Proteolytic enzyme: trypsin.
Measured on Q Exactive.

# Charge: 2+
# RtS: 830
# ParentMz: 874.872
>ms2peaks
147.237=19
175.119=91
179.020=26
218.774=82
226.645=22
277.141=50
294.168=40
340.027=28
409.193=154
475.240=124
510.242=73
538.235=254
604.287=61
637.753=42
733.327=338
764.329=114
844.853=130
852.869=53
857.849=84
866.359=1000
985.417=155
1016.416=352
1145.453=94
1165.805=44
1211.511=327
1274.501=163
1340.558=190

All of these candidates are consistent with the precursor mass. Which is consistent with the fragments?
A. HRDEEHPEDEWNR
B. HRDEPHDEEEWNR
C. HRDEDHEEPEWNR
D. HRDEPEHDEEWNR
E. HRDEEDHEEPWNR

The answer is HRDEPEHDEEWNR, option D. The b and y ions that match come to 11 for A, 13 for B, 11 for C, 15 for D and 9 for E.

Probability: 0.99
Marked peaks: 175.12 y1; 277.14 b2-NH3; 294.17 b2; 409.19 b3; 475.24 y3; 510.24 a4; 538.24 b4; 604.29 y4; 637.75 b10²⁺; 733.33 y5; 764.33 b6; 866.36 precursor-NH3²⁺; 985.42 y7; 1016.42 b8; 1145.45 b9; 1211.51 y9; 1274.50 b10; 1340.56 y10